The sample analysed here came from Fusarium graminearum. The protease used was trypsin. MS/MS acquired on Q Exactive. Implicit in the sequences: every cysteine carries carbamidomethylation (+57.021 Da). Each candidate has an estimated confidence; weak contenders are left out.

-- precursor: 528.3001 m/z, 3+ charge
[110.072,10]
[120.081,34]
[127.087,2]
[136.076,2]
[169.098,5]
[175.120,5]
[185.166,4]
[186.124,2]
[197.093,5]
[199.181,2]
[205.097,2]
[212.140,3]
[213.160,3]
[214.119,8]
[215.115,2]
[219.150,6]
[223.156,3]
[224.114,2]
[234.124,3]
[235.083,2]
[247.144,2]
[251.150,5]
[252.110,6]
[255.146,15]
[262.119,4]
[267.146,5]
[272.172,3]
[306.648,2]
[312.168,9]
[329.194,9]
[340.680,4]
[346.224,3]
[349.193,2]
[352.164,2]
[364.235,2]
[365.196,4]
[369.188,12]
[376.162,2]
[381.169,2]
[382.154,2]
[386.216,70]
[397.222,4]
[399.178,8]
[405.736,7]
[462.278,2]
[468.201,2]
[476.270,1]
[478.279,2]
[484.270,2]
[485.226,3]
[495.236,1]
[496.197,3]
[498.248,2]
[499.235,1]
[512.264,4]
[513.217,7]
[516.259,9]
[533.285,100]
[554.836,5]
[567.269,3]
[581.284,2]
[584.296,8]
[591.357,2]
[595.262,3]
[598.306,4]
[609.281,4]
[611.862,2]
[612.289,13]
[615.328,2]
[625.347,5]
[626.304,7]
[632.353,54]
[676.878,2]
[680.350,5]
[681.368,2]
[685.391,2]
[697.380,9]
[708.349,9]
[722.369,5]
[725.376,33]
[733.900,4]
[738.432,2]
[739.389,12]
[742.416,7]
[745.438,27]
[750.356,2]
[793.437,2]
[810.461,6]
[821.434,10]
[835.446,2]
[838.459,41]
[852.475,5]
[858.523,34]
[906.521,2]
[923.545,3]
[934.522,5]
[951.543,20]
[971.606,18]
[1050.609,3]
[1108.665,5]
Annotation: 175.120: y1 +R; 272.172: y2 +P; 329.194: y3 +G; 386.216: y4 +G; 533.285: y5 +F; 267.146: y5 2+; 632.353: y6 +V; 745.438: y7 +I; 858.523: y8 +L; 971.606: y9 +L; 1108.665: y10 +H; 554.836: y10 2+; 611.862: y11 2+ +N; 685.391: y12 2+ +F; 742.416: y13 2+ +N; 214.119: b2 +VN; 612.289: b5 +FNH; 306.648: b5 2+; 725.376: b6 +L; 838.459: b7 +L; 951.543: b8 +I; 1050.609: b9 +V; 255.146: y2-NH3; 312.168: y3-NH3; 369.188: y4-NH3; 516.259: y5-NH3; 615.328: y6-NH3; 676.878: y12-NH3 2+; 733.900: y13-NH3 2+; 197.093: b2-NH3; 595.262: b5-NH3; 708.349: b6-NH3; 821.434: b7-NH3; 934.522: b8-NH3; 186.124: a2; 584.296: a5; 697.380: a6; 810.461: a7; 923.545: a8; 185.166: internal-IV-CO; 205.097: internal-FG; 213.160: internal-IV; 219.150: internal-VF-CO; 223.156: internal-HL-CO; 224.114: internal-NH-CO; 234.124: internal-NF-CO; 247.144: internal-VF; 251.150: internal-HL; 252.110: internal-NH; 262.119: internal-NF; 364.235: internal-HLL; 365.196: internal-NHL; 376.162: internal-NFN; 399.178: internal-FNH; 478.279: internal-NHLL; 512.264: internal-FNHL; 110.072: Imm-H; 120.081: Imm-F
Best candidate: VNFNHLLIVFGGPR
Conf.: near certain
Other contenders: none in contention
Calculated mass: 1581.8780 Da | Mass error: +0.3 ppm | Cleavages seen: 13 of 13 | Protein: Deoxyribose-phosphate aldolase (FUG_LOCUS392035, A0A2H3G4H6) | Species: Gibberella zeae | Measured neutral mass: 1581.878 Da